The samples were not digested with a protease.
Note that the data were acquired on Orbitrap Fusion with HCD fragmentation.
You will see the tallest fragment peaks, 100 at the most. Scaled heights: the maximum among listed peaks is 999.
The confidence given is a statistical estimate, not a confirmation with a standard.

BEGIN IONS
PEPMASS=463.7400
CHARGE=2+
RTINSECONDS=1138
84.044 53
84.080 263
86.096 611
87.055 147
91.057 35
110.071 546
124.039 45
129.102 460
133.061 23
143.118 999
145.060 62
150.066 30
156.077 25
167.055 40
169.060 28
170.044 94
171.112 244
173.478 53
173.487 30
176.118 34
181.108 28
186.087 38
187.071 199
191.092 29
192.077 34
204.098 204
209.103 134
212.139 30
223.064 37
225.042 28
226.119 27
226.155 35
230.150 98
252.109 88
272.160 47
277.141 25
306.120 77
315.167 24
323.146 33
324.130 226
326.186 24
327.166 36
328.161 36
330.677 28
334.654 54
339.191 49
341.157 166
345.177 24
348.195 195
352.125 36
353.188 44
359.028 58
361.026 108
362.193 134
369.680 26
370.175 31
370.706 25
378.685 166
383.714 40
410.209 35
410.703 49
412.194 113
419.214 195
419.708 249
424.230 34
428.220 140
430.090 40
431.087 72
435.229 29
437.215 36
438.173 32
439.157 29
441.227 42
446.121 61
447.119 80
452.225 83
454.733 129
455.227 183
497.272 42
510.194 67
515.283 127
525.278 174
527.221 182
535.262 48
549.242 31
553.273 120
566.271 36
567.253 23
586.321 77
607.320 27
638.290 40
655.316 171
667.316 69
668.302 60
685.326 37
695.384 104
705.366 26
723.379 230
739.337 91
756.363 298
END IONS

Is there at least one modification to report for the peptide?
The answer is no.

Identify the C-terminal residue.
A, alanine.

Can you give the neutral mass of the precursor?
Computed: 925.465 Da. Method: (m/z − 1.00728) × 2.

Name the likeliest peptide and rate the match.
GLTKDAHNA
ID confidence: 0.99
Could also be: none

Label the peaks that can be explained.
imm(K-NH3) = 84.080; imm(L/I) = 86.096; imm(N) = 87.055; imm(H) = 110.071; a2 = 143.118; b2 = 171.112; int(AH-CO) = 181.108; y2-H2O = 186.087; y2-NH3 = 187.071; y2 = 204.098; int(AH) = 209.103; int(TK-H2O) = 212.139; int(TK) = 230.150; int(HN) = 252.109; b3 = 272.160; int(KDA) = 315.167; y3-H2O = 323.146; y3-NH3 = 324.130; int(TKD-H2O) = 327.166; y6++ = 328.161; y3 = 341.157; int(TKD) = 345.177; b7-H2O++ = 353.188; b7++ = 362.193; y7-H2O++ = 369.680; y7-NH3++ = 370.175; y7++ = 378.685; b8-H2O++ = 410.209; b8-NH3++ = 410.703; y4 = 412.194; b8++ = 419.214; y8++ = 435.229; int(DAHN) = 438.173; int(KDAH) = 452.225; prec-H2O++ = 454.733; prec-NH3++ = 455.227; b5-H2O = 497.272; y5-NH3 = 510.194; b5 = 515.283; y5 = 527.221; b6 = 586.321; y6-NH3 = 638.290; y6 = 655.316; a7 = 695.384; b7-H2O = 705.366; b7 = 723.379; y7-NH3 = 739.337; y7 = 756.363

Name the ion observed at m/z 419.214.
The identity of the m/z 419.214 peak is b8++: the first 8 residues (GLTKDAHN), charge 2+.

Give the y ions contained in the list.
y2, y3, y4, y5, y6, y7 and y8.

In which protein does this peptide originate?
Eukaryotic translation initiation factor 3 subunit C-like protein (EIF3CL, B5ME19), residues 625 to 633; the same sequence is also encoded elsewhere (other genes: 1).